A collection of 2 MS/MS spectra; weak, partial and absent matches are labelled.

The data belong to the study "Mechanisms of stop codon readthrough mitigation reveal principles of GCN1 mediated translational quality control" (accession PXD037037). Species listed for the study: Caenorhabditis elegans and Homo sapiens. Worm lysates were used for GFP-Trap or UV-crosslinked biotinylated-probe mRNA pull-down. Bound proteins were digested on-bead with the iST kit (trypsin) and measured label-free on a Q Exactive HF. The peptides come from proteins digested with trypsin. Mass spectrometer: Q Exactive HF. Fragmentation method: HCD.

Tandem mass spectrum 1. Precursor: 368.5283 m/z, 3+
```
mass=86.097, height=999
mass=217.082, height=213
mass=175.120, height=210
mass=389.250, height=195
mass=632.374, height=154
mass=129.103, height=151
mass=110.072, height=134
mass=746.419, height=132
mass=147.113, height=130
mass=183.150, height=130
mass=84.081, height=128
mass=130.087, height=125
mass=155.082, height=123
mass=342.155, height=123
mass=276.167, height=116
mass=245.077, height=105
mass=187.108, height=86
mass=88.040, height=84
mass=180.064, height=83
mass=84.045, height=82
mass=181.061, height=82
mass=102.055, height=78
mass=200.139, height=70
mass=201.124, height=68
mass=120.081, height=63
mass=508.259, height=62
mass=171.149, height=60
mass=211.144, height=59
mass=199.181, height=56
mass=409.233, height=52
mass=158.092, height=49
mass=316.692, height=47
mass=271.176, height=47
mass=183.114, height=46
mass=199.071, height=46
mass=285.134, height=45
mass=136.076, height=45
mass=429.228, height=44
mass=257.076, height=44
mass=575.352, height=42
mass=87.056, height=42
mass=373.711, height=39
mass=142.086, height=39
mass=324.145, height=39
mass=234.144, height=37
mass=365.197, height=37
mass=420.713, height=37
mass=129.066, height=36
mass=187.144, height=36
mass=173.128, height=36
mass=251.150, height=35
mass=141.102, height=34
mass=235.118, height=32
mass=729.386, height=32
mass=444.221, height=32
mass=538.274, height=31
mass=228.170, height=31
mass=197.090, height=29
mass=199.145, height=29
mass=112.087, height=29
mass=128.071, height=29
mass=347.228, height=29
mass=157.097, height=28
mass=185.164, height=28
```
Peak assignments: {"y1 +R": 175.120, "y2 +T": 276.167, "y3 +I": 389.250, "y4 +K[+58.0055]": 575.352, "y5 +G": 632.374, "y5²⁺": 316.692, "y6 +N": 746.419, "y6²⁺": 373.711, "y1-NH3": 158.092, "y6-NH3": 729.386, "y6-NH3²⁺": 365.197, "y7-H2O²⁺": 429.228, "a2": 201.124, "E-H2O immonium": 84.045, "L/I immonium": 86.097, "N immonium": 87.056, "D immonium": 88.040, "E immonium": 102.055, "R-NH3 immonium": 112.087}
What it could be:
- IDENGK[+58.0055]ITR (75%)
- something unlisted (25%)

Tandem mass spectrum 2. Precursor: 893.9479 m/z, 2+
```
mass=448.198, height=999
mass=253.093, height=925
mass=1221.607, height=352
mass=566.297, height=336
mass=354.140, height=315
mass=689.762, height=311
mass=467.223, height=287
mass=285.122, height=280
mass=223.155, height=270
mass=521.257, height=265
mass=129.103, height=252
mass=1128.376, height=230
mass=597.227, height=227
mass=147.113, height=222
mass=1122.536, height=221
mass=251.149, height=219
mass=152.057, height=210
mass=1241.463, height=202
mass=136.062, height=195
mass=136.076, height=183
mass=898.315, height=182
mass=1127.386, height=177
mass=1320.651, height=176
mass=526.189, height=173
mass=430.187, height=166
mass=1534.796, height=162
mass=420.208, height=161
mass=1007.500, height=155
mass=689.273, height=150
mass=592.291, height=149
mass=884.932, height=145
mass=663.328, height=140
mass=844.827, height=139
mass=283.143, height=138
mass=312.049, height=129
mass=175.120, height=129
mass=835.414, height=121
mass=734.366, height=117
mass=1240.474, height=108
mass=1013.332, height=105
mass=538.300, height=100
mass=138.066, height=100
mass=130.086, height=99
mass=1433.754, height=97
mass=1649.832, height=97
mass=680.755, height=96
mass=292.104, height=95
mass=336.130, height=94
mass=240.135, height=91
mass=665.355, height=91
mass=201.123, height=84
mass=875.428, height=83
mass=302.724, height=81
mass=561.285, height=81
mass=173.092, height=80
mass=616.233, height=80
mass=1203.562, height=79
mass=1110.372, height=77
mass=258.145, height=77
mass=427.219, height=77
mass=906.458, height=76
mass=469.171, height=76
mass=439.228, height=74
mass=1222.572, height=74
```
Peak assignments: {"y1 +K": 147.113, "y4 +SGE": 420.208, "y5 +T": 521.257, "y6 +A": 592.291, "y7 +A": 663.328, "y8 +A": 734.366, "y9 +T": 835.414, "y10 +A": 906.458, "y11 +T": 1007.500, "y12 +D": 1122.536, "y13 +V": 1221.607, "y14 +V": 1320.651, "y15 +L": 1433.754, "y16 +T": 1534.796, "y17 +D": 1649.832, "b2 +HD": 253.093, "b3 +T": 354.140, "b4 +L": 467.223, "b5 +V": 566.297, "b6 +V": 665.355, "y1-H2O": 129.103, "y1-NH3": 130.086, "y2-H2O": 258.145, "y13-H2O": 1203.562, "b3-H2O": 336.130, "a4": 439.228, "a5": 538.300, "parent-H2O²⁺": 884.932, "int TA": 173.092}
What it could be:
- HDTLVVDTATAAATSGEK (99%)
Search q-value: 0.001 | Organism: Caenorhabditis elegans